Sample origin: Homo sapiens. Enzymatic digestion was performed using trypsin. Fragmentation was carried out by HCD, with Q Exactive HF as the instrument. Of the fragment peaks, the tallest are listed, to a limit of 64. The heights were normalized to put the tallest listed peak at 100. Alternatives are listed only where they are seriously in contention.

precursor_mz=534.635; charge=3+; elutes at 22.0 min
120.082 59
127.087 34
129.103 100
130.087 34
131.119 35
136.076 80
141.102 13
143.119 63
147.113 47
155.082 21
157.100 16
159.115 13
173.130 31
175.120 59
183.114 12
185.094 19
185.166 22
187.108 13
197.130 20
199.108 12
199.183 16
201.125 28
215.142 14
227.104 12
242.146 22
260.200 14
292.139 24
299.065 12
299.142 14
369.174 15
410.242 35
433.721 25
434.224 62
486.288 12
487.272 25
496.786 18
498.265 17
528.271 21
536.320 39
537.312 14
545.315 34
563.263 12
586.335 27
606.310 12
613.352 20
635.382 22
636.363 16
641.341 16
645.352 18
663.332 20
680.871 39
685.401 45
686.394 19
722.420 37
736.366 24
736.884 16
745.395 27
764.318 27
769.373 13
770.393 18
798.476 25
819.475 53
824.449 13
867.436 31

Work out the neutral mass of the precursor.
The calculation (m/z − 1.00728) × 3 returns 1600.883 Da.

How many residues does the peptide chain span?
It has 15 residues.

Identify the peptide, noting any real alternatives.
1. LQAEAPH[+57.0215]IVVGTPGR [0.90]

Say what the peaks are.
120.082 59 none
127.087 34 none
129.103 100 none
130.087 34 none
131.119 35 none
136.076 80 none
141.102 13 none
143.119 63 none
147.113 47 none
155.082 21 none
157.100 16 none
159.115 13 none
173.130 31 none
175.120 59 y1
183.114 12 none
185.094 19 none
185.166 22 none
187.108 13 none
197.130 20 none
199.108 12 none
199.183 16 none
201.125 28 none
215.142 14 none
227.104 12 none
242.146 22 b2
260.200 14 none
292.139 24 none
299.065 12 none
299.142 14 none
369.174 15 none
410.242 35 none
433.721 25 none
434.224 62 none
486.288 12 none
487.272 25 y5
496.786 18 y9^2
498.265 17 none
528.271 21 none
536.320 39 none
537.312 14 none
545.315 34 y10^2
563.263 12 none
586.335 27 y6
606.310 12 none
613.352 20 none
635.382 22 none
636.363 16 none
641.341 16 none
645.352 18 y12^2
663.332 20 none
680.871 39 y13^2
685.401 45 y7
686.394 19 none
722.420 37 none
736.366 24 none
736.884 16 none
745.395 27 none
764.318 27 none
769.373 13 none
770.393 18 none
798.476 25 y8
819.475 53 none
824.449 13 none
867.436 31 none